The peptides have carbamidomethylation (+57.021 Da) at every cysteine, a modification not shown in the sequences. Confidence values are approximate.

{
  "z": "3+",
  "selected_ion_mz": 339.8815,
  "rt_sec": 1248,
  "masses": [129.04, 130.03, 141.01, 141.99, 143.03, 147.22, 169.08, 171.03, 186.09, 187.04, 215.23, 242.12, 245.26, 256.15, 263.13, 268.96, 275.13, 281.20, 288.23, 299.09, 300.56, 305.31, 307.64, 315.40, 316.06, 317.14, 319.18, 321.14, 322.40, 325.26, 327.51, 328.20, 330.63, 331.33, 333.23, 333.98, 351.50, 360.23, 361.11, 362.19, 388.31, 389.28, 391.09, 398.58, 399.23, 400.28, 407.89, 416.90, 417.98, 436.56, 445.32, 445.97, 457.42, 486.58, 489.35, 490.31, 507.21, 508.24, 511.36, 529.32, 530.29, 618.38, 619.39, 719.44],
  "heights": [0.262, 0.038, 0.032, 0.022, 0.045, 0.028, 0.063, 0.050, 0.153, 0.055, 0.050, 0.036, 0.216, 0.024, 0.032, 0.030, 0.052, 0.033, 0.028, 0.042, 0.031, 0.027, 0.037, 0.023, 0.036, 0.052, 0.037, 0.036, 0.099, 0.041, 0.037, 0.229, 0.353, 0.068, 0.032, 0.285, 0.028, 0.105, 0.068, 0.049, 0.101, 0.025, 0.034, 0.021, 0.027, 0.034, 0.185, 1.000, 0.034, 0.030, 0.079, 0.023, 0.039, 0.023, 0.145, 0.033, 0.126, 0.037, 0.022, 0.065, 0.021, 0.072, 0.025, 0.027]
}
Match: GKLTETLKK
Estimated probability: 99%
Mods: none | Monoisotopic mass: 1016.6230 Da | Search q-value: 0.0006 | Organism: Thermaerobacillus caldiproteolyticus | Order not shown by the fragments: G1-K2
Assignments:
275.13  y2
388.31  y3
489.35  y4
245.26  y4++
618.38  y5
719.44  y6
360.23  y6++
416.90  y7++
186.09  b2
400.28  b4
529.32  b5
129.04  y1-H2O
407.89  y7-H2O++
169.08  b2-NH3
281.20  b3-H2O
333.98  prec-H2O+++
389.28  y3 13C
490.31  y4 13C
530.29  b5 13C
619.39  y5 13C

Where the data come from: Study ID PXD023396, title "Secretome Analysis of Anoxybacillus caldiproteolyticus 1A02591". This one is from Thermaerobacillus caldiproteolyticus. Recorded for this sample: strain: 1A02591; material: culture supernatant (secretome); medium: casein medium (0.3% casein, 0.2% yeast extract, artificial seawater, pH 7.5); time: 12 h growth at 55°C; extract: TCA/acetone precipitated proteins, trypsin digest; genome: JAEILW000000000. The peptides come from proteins digested with trypsin. Fragmentation was carried out by CID, with LTQ Orbitrap Elite as the instrument. Low-resolution MS/MS; allow 0.5 m/z on fragment masses.